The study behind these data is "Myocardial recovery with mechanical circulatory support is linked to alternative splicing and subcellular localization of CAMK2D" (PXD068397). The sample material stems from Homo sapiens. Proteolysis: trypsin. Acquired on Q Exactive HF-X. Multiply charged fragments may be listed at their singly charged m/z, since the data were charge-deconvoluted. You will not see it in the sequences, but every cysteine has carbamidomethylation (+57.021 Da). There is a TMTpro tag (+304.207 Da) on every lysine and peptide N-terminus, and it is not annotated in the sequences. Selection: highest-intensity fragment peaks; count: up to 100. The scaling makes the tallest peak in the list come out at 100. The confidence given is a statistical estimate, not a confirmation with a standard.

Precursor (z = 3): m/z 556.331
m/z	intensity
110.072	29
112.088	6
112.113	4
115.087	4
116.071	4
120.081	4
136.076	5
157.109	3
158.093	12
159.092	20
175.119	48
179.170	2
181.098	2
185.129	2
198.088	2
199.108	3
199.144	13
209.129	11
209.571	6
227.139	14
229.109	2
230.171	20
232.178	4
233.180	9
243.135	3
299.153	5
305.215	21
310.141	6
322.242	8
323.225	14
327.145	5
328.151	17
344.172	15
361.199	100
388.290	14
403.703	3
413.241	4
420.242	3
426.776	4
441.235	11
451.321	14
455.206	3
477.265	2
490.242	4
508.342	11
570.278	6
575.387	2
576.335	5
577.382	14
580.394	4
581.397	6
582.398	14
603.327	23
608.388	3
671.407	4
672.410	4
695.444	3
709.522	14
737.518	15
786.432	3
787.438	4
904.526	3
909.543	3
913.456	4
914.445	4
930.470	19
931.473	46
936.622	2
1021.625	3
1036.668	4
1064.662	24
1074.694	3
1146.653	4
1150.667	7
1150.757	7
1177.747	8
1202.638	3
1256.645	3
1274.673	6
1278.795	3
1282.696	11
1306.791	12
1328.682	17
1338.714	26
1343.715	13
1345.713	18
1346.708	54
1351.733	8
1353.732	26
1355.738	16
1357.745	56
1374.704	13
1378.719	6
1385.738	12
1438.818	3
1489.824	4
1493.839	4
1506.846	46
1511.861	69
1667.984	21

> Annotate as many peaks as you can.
[(175.119, "y1 +R"), (361.199, "y2 +W"), (490.242, "y3 +E"), (603.327, "y4 +I"), (930.470, "y7 +PTE"), (737.518, "b1 +K"), (1064.662, "b4 +PTE"), (1177.747, "b5 +I"), (1306.791, "b6 +E"), (157.109, "y1-H2O"), (158.093, "y1-NH3"), (344.172, "y2-NH3"), (709.522, "a1"), (1036.668, "a4"), (1278.795, "a6"), (310.141, "internal PTE-H2O"), (328.151, "internal PTE"), (441.235, "internal PTEI"), (570.278, "internal PTEIE"), (112.088, "imm R-NH3"), (159.092, "imm W"), (305.215, "tag ion")]

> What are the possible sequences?
KPTEIEWR
Chance of being right: 98%

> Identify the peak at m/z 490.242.
m/z 490.242 = y3; the last 3 residues (EWR), charge 1+.